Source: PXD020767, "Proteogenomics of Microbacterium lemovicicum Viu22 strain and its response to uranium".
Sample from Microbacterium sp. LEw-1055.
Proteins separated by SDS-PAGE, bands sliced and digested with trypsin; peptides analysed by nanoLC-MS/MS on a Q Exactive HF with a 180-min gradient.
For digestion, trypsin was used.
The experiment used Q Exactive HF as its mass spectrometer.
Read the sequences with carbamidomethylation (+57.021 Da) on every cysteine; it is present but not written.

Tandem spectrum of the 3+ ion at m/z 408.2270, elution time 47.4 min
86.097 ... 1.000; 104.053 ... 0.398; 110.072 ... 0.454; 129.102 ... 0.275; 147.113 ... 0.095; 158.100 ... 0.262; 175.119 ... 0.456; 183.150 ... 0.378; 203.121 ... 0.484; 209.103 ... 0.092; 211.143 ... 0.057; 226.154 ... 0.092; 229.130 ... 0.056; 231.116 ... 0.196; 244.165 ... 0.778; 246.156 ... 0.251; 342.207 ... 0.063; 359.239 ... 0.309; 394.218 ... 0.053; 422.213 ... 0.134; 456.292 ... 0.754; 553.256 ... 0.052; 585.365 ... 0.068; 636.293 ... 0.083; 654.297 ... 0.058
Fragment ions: 86.10 [Imm-L/I]; 104.05 [Imm-M]; 110.07 [Imm-H]; 175.12 [y1]; 183.15 [internal LP-28]; 209.10 [internal HA]; 211.14 [internal LP]; 229.13 [y2-17]; 246.16 [y2]; 359.24 [y3]; 394.22 [a5]; 422.21 [b5]; 456.29 [y4]; 553.26 [b6]; 636.29 [b7-18]; 654.30 [b7]
Putative peptide: GGVHAMTLPIAR, 0.90
Modified residues: none; Molecular formula: C53H91N17O14S; Precursor mass error: -4.9 ppm; Explained intensity: 66%; Backbone bonds with an ion: 7 of 11; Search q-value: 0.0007; Order not shown by the fragments: G1-A5